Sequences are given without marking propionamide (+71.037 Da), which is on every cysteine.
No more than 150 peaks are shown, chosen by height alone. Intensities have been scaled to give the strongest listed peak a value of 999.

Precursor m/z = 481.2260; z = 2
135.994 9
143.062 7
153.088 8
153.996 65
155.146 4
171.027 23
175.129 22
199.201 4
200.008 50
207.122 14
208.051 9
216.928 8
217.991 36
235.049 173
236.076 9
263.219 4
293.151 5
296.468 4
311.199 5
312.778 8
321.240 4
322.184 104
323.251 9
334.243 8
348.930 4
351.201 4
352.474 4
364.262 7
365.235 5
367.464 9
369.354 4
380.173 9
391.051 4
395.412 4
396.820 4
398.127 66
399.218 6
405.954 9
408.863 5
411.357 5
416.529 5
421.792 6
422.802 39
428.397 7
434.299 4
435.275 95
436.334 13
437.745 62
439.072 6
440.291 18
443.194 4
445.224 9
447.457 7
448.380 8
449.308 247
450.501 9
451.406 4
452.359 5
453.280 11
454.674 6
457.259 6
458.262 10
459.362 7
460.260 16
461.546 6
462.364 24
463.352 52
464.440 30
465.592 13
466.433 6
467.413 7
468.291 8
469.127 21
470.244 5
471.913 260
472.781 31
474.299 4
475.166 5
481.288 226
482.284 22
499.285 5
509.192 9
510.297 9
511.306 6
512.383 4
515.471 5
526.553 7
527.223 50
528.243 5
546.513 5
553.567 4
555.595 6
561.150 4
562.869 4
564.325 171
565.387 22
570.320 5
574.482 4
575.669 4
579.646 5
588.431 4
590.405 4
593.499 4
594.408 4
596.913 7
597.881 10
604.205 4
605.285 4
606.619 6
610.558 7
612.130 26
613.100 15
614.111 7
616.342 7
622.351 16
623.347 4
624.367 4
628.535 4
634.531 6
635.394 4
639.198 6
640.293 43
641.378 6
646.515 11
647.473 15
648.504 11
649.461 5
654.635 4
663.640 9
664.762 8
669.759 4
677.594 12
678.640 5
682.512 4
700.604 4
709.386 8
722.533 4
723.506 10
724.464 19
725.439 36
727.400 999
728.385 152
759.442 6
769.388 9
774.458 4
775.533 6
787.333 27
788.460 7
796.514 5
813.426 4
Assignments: y2 +FR = 322.184, y3 +I = 435.275, y4 +E = 564.325, y5 +Y = 727.400, b3 +SM[+15.9949]Y = 398.127, b5 +EI = 640.293, b6 +F = 787.333, y5-H2O = 709.386, b4-H2O = 509.192
Proposed sequence: SM[+15.9949]YEIFR
Match probability: 99%
Other contenders: none
Molecular formula: C43H64N10O13S; Bonds covered: 5 of 6; Protein: glutamine synthetase (glnA, Q18BL0); Protein positions: 143-149; Protein's organism: Clostridioides difficile; Precursor neutral mass: 960.437 Da

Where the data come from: This one is from Clostridioides difficile 630. Experimental condition: strain: 630Δerm; material: cells; extract: cytosolic protein fraction; medium: brain heart infusion (BHI) complex medium; time: late exponential phase; internal standard: 15N-labelled cells grown on 15N-CDCM. Enzyme used for proteolysis: trypsin. The peptide ions were fragmented by CID; the mass spectrometer was LTQ Orbitrap Velos.